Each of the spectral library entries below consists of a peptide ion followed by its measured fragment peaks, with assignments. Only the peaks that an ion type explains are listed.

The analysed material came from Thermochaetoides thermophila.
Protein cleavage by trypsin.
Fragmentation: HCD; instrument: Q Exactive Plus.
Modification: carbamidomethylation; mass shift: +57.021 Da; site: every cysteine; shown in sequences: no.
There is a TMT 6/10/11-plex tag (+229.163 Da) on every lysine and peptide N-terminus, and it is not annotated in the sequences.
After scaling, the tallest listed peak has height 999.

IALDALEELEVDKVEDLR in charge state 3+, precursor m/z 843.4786
175.119	112	y1
230.170	203	whole tag
271.176	32	y2-NH3
288.202	999	y2
315.258	82	a1
343.253	134	b1
403.229	53	y3
414.291	102	b2
494.802	206	y6²⁺
527.374	74	b3
601.850	48	y8²⁺
631.340	25	y5
642.401	231	b4
701.402	86	EVDK internal
713.439	166	b5
722.913	60	y10²⁺
787.434	44	y11²⁺
826.524	109	b6
837.475	52	prec-H2O³⁺
944.016	106	y14²⁺
949.546	41	b13²⁺
955.565	74	b7
988.596	35	y6
999.082	25	b14²⁺
1001.529	27	y15²⁺
1058.072	36	y16²⁺
1063.600	36	b15²⁺
1084.607	90	b8
1093.590	82	y17²⁺
1103.624	30	y7
1121.116	450	b16²⁺
1177.648	38	b17²⁺
1202.693	25	y8
Match confidence: 99%

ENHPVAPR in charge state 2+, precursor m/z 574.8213
110.071	251	immonium H
112.086	110	immonium R-NH3
175.118	569	y1
230.169	623	whole tag
255.144	402	y2-NH3
272.170	224	y2
326.181	172	y3-NH3
359.212	235	b1
403.719	288	b5²⁺
439.236	278	b6²⁺
473.255	272	b2
539.328	634	y5
566.301	295	prec-NH3²⁺
582.319	363	a3
610.312	999	b3
676.389	264	y6
778.438	105	a5
790.426	330	y7
806.430	295	b5
849.475	107	a6
877.473	416	b6
Match confidence: 99%